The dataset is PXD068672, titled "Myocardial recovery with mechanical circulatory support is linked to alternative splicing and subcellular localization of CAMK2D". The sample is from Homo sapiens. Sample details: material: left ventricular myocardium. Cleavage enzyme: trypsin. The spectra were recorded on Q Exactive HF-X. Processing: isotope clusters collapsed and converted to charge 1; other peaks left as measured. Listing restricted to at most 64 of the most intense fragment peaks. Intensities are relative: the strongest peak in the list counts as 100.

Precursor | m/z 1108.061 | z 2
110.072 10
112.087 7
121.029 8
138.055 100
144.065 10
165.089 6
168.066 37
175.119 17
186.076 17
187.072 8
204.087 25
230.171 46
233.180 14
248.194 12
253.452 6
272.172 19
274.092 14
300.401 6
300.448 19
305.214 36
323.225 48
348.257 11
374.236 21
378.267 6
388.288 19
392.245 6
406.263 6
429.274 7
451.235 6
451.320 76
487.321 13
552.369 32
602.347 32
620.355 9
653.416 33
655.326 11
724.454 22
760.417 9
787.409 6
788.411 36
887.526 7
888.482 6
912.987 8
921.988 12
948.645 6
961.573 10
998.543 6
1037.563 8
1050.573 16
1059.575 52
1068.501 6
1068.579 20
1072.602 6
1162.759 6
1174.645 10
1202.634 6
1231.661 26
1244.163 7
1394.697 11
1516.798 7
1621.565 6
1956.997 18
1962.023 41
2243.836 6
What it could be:
  [+304.2071]-S[+79.9663]LDGEVGTGQYATTK[+304.2071] - 99%
Formula: C80[13C]14H154N19[15N]4O35P | Cleavages seen: 6 of 14 | Protein match: Band 4.1-like protein 3 (EPB41L3, Q9Y2J2) | Protein positions: 443-457 | Protein's organism: Homo sapiens | Precursor neutral mass: 2214.107 Da
Peak labels: 305.214 (cleaved tag) | 451.320 (y1) | 487.321 (b2-98) | 552.369 (y2) | 602.347 (b3-98) | 653.416 (y3) | 724.454 (y4) | 788.411 (b5-98) | 887.526 (y5) | 998.543 (y6-17) | 1072.602 (y7)